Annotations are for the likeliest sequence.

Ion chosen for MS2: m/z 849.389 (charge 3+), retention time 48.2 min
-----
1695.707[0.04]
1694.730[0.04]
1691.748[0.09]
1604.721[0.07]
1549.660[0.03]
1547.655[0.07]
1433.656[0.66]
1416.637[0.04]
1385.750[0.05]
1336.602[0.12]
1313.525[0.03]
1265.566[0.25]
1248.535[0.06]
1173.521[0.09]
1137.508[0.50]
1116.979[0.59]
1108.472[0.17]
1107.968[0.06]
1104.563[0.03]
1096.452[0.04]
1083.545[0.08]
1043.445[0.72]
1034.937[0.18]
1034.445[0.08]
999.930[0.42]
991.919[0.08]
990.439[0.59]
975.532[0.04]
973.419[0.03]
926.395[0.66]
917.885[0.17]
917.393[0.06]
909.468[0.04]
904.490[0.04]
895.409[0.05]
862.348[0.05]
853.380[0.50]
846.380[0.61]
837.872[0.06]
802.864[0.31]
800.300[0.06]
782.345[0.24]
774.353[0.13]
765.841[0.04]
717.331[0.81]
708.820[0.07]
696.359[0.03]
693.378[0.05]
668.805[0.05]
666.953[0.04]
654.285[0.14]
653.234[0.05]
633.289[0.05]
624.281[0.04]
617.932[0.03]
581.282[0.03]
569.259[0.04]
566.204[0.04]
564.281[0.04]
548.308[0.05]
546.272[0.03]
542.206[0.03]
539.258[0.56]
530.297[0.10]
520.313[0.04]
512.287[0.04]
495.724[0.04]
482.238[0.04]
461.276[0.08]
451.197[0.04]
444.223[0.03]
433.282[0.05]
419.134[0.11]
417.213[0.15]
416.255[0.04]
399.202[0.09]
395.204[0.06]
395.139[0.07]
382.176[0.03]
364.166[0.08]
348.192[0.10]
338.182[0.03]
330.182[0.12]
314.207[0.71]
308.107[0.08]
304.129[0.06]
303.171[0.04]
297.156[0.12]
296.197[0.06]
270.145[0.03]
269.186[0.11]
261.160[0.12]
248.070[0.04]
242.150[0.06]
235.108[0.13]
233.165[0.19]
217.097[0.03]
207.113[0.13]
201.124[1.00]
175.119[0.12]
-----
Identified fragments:
mz,ion
175.12,y1
338.18,y2
395.20,y3
482.24,y4
539.26,y5
654.29,y6
782.35,y7
853.38,y8
990.44,y9
495.72,y9 2+
1137.51,y10
569.26,y10 2+
1265.57,y11
633.29,y11 2+
1336.60,y12
668.81,y12 2+
1433.66,y13
717.33,y13 2+
774.35,y14 2+
1604.72,y15
802.86,y15 2+
1691.75,y16
846.38,y16 2+
926.40,y17 2+
999.93,y18 2+
1043.45,y19 2+
1116.98,y20 2+
1173.52,y21 2+
201.12,b2
314.21,b3
461.28,b4
548.31,b5
973.42,y9-NH3
1248.54,y11-NH3
624.28,y11-H2O 2+
1416.64,y13-NH3
708.82,y13-NH3 2+
765.84,y14-NH3 2+
837.87,y16-NH3 2+
917.39,y17-H2O 2+
917.89,y17-NH3 2+
1034.45,y19-H2O 2+
1034.94,y19-NH3 2+
1107.97,y20-H2O 2+
1108.47,y20-NH3 2+
296.20,b3-H2O
530.30,b5-H2O
433.28,a4
520.31,a5
207.11,FS-CO internal
217.10,FS-H2O internal
233.17,IF-CO internal
235.11,FS internal
248.07,C[+57.0215]S internal
261.16,IF internal
297.16,PAQ internal
308.11,FC[+57.0215] internal
330.18,IFS-H2O internal
348.19,IFS internal
364.17,FSF-H2O internal
382.18,FSF internal
395.14,SFC[+57.0215] internal
419.13,C[+57.0215]SGN internal
444.22,PAQF internal
542.21,FSFC[+57.0215] internal
581.28,PAQFH internal
Leading candidate: SLIFSFC[+57.0215]SGNPAQFHAQDGSGYR, 0.99
Modified residues: carbamidomethylation on C7
Elemental formula: C112H160N32O35S
Protein match: Aminopeptidase N (pepN, Q0KCX9)
Protein positions: 811-833
Residues whose order the peaks leave open: S1-L2

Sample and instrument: The sample was obtained from Cupriavidus necator H16. Experimental condition: strain: H16 (DSM 428); genome: GCA_000009285.2; material: whole cells; setting: chemostat steady state; medium: minimal medium, ammonium limitation (fructose carbon source); dilution rate: 0.25 per hour. For digestion, trypsin was used. Mass spectrometer: Q Exactive HF. Fragmentation method: HCD.